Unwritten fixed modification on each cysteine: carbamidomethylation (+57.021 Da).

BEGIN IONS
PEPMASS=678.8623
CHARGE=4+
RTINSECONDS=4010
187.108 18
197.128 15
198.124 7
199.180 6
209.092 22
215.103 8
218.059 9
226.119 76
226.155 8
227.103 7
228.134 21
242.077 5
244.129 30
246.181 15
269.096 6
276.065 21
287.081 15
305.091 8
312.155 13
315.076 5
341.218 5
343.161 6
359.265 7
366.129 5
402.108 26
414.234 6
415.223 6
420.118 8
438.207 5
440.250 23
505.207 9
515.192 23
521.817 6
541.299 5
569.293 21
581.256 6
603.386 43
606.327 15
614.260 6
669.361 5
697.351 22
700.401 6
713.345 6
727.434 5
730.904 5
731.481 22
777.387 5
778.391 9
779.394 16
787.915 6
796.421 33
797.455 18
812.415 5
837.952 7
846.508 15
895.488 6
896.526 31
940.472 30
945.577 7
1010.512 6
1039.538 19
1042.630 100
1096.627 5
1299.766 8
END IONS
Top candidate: DKPKEDVQVVDCGSLPVDKPFLVK [99%]
PTMs: only the fixed ones; Precursor error: -0.1 ppm; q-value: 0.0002; Measured neutral mass: 2711.420 Da; Residues the ladder does not order: D1-K2, P3-D6, D11-C12, G13-L15, P20-F21, V23-K24
Assignments:
246.181 → y2
359.265 → y3
603.386 → y5
731.481 → y6
846.508 → y7
945.577 → y8
1042.630 → y9
521.817 → y9++
1299.766 → y12
787.915 → y14++
244.129 → b2
713.345 → b6
812.415 → b7
940.472 → b8
1039.538 → b9
226.119 → b2-H2O
227.103 → b2-NH3
187.108 → int. DV-CO
197.128 → int. PV
215.103 → int. DV
218.059 → int. CG
226.155 → int. KP
228.134 → int. VQ
276.065 → int. DC
287.081 → int. CGS-H2O
305.091 → int. CGS
312.155 → int. PVD
343.161 → int. DVQ
420.118 → int. DCGS
440.250 → int. PVDK
569.293 → int. PKEDV
697.351 → int. PKEDVQ

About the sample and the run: The proteins had been digested by trypsin. What were the spectra measured on? Q Exactive.